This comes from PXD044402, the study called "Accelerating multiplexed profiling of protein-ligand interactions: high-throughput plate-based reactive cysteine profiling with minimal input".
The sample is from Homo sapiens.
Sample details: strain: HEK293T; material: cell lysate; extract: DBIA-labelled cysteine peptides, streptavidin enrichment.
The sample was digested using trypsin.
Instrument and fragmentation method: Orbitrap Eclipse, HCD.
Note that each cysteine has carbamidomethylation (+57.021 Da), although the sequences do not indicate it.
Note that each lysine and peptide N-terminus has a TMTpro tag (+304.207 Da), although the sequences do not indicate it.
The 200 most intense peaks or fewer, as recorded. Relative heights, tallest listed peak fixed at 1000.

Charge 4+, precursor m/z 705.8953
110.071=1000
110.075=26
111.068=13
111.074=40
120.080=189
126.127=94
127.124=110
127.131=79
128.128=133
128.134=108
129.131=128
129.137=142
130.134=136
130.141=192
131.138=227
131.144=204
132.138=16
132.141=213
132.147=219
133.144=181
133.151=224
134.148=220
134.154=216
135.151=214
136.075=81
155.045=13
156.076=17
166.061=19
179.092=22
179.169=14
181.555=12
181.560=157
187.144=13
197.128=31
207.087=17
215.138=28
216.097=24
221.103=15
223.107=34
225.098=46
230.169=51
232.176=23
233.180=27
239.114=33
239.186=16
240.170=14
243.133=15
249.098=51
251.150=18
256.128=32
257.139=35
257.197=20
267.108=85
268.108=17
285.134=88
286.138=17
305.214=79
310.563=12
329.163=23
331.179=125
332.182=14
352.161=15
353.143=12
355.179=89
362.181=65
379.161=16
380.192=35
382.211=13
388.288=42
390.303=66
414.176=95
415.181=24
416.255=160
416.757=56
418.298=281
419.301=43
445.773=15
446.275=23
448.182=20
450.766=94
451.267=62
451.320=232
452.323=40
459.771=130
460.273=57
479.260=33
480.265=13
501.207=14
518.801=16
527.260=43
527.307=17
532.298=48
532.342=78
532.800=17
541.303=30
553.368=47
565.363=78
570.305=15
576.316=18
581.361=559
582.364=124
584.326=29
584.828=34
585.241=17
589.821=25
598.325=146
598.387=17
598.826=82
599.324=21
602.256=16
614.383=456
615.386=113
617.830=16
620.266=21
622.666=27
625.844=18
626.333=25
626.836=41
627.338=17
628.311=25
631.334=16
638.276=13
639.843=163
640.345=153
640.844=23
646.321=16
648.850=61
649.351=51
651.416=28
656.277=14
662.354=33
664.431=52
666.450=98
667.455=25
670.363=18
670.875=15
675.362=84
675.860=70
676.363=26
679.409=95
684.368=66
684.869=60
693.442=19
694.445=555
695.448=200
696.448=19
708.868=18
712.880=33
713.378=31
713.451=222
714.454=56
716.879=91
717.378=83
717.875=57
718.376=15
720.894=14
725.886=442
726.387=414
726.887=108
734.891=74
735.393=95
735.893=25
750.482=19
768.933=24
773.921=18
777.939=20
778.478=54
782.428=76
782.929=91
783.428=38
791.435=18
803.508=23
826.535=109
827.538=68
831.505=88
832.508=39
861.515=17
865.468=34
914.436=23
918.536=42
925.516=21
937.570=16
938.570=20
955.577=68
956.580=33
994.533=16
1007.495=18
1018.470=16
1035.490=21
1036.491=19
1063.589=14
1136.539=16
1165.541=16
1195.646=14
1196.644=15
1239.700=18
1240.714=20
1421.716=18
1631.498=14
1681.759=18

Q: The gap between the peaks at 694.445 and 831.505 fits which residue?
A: The difference is 137.060, which corresponds to histidine (H), residue mass 137.059.

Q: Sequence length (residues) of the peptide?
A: 18 residues long.

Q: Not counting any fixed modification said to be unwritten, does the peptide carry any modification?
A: No, none to report.

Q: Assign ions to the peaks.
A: 451.320 (y1), 614.383 (y2), 713.451 (y3), 826.535 (y4), 955.577 (y5), 1239.700 (y7), 418.298 (b1), 581.361 (b2), 694.445 (b3), 831.505 (b4), 416.255 (b4 2+), 918.536 (b5), 459.771 (b5 2+), 541.303 (b6 2+), 1195.646 (b7), 598.325 (b7 2+), 648.850 (b8 2+), 684.368 (b9 2+), 734.891 (b10 2+), 791.435 (b11 2+), 622.666 (b13 3+), 937.570 (y5-H2O), 450.766 (b5-H2O 2+), 1063.589 (b6-H2O), 532.298 (b6-H2O 2+), 639.843 (b8-H2O 2+), 675.362 (b9-H2O 2+), 725.886 (b10-H2O 2+), 782.428 (b11-H2O 2+), 390.303 (a1), 553.368 (a2), 666.450 (a3), 803.508 (a4), 187.144 (internal-TI-CO), 197.128 (internal-TI-H2O), 207.087 (internal-HS-H2O), 215.138 (internal-TI), 216.097 (internal-NT), 225.098 (internal-HS), 239.114 (internal-HE-CO), 243.133 (internal-EL), 249.098 (internal-HE-H2O), 251.150 (internal-IH), 257.139 (internal-FH-CO), 267.108 (internal-HE), 285.134 (internal-FH), 362.181 (internal-HEL-H2O), 379.161 (internal-YNT), 380.192 (internal-HEL), 414.176 (internal-FHE), 479.260 (internal-HELV), 527.260 (internal-IFHE), 110.071 (immonium H), 120.080 (immonium F), 136.075 (immonium Y), 305.214 (cleaved tag), 126.127 (reporter), 127.124 (reporter), 127.131 (reporter), 128.128 (reporter), 128.134 (reporter), 129.131 (reporter), 129.137 (reporter), 130.134 (reporter), 130.141 (reporter), 131.138 (reporter), 131.144 (reporter), 132.138 (reporter), 132.141 (reporter), 132.147 (reporter), 133.144 (reporter), 133.151 (reporter), 134.148 (reporter), 134.154 (reporter), 135.151 (reporter), 111.074 (immonium H 13C), 286.138 (internal-FH 13C), 415.181 (internal-FHE 13C), 416.757 (b4 2+ 13C), 419.301 (b1 13C), 451.267 (b5-H2O 2+ 13C), 452.323 (y1 13C), 460.273 (b5 2+ 13C), 480.265 (internal-HELV 13C), 532.800 (b6-H2O 2+ 13C), 582.364 (b2 13C), 598.826 (b7 2+ 13C), 599.324 (b7 2+ 13C2), 615.386 (y2 13C), 640.345 (b8-H2O 2+ 13C), 640.844 (b8-H2O 2+ 13C2), 649.351 (b8 2+ 13C), 667.455 (a3 13C), 675.860 (b9-H2O 2+ 13C), 676.363 (b9-H2O 2+ 13C2), 684.869 (b9 2+ 13C), 695.448 (b3 13C), 696.448 (b3 13C2), 714.454 (y3 13C), 726.387 (b10-H2O 2+ 13C), 726.887 (b10-H2O 2+ 13C2), 735.393 (b10 2+ 13C), 735.893 (b10 2+ 13C2), 782.929 (b11-H2O 2+ 13C), 783.428 (b11-H2O 2+ 13C2), 827.538 (y4 13C), 832.508 (b4 13C), 956.580 (y5 13C), 1196.644 (b7 13C), 1240.714 (y7 13C)

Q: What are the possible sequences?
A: IYIHSYNTATIFHELVYK (prob. 99%)

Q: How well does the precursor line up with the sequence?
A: Calculated m/z: 705.8950; error: +0.5 ppm.

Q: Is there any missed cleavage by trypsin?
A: Zero missed sites.

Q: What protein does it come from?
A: Serine/threonine-protein kinase TBK1 (TBK1, Q9UHD2), residues 324 to 341.